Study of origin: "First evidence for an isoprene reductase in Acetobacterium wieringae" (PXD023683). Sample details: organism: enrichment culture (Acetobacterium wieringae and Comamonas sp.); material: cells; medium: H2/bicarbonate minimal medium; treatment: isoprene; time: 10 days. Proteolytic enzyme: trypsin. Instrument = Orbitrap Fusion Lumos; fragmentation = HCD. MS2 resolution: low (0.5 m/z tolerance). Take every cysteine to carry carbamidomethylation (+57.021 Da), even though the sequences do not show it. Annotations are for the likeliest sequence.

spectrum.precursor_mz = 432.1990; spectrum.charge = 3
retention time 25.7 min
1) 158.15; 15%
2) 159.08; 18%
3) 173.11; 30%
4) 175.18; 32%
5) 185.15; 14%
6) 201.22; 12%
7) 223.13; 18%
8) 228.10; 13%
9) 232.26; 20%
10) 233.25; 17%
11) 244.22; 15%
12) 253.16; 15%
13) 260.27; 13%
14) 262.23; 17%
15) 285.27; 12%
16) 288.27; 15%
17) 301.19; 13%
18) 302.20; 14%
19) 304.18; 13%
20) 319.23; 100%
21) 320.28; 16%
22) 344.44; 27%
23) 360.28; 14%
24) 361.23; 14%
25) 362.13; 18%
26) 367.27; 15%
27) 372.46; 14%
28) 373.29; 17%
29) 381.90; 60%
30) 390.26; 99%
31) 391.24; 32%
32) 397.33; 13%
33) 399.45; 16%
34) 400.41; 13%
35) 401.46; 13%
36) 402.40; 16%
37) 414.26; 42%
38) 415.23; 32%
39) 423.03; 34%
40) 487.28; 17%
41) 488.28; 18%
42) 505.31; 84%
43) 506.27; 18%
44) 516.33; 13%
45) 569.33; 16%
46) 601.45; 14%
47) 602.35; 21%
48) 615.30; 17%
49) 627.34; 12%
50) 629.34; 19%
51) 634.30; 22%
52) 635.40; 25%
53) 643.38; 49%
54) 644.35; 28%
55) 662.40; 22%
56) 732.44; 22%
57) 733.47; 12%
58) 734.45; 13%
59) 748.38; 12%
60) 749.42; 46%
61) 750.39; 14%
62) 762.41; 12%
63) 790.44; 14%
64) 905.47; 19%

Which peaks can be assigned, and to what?
175.18 [y1 +R], 232.26 [y2 +G], 319.23 [y3 +S], 390.26 [y4 +A], 505.31 [y5 +D], 253.16 [y5²⁺], 414.26 [b3 +YLH], 643.38 [b6 +DGG], 790.44 [b7 +F], 905.47 [b8 +D], 158.15 [y1-NH3], 301.19 [y3-H2O], 302.20 [y3-NH3], 373.29 [y4-NH3], 487.28 [y5-H2O], 488.28 [y5-NH3], 391.24 [y4 isotope], 506.27 [y5 isotope]

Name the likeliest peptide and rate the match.
1. YLHDGGFDASGR: 0.99

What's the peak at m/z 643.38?
The signal at m/z 643.38 corresponds to b6, namely the first 6 residues (YLHDGG), charge 1+.

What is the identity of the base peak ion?
The signal at m/z 319.23 corresponds to y3, namely the last 3 residues (SGR), charge 1+.

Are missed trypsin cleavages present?
Missed sites: 0.

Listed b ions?
b3, b6, b7 and b8.